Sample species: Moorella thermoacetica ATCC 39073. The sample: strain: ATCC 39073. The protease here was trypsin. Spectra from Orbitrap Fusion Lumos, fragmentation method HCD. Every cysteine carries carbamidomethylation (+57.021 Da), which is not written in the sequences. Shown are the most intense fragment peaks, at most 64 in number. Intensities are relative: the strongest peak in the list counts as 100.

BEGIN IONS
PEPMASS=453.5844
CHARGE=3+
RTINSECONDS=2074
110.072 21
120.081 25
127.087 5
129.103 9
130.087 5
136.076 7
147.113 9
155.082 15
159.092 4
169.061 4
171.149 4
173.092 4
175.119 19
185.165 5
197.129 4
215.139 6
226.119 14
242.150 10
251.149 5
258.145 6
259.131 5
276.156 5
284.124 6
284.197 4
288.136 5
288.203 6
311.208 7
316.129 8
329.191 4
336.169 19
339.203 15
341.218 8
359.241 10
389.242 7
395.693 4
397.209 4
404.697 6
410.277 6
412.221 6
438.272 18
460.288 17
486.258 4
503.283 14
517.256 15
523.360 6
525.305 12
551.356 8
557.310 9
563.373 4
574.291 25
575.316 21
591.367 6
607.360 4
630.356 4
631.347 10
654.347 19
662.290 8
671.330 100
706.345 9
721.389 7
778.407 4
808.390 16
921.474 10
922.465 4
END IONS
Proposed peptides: {"PGALVLHPGPMNR": "very high, 99%"}
Molecular formula: C60H99N19O15S
Precursor mass error: +1.8 ppm
Share of listed intensity explained: 51%
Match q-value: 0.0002
Source protein: Aspartate carbamoyltransferase catalytic subunit (pyrB, Q2RK43)
Residues: 256-268
Order not fixed by the main ion series: P8-G9, P10-N12
Ion assignments: 175.12 -> y1+; 517.26 -> y4+; 259.13 -> y4++; 671.33 -> y6+; 336.17 -> y6++; 808.39 -> y7+; 404.70 -> y7++; 921.47 -> y8+; 631.35 -> y12++; 155.08 -> b2+; 226.12 -> b3+; 339.20 -> b4+; 438.27 -> b5+; 551.36 -> b6+; 127.09 -> a2+; 311.21 -> a4+; 410.28 -> a5+; 523.36 -> a6+; 242.15 -> internal GAL; 251.15 -> internal LH; 284.20 -> internal ALV; 341.22 -> internal GALV; 110.07 -> imm(H)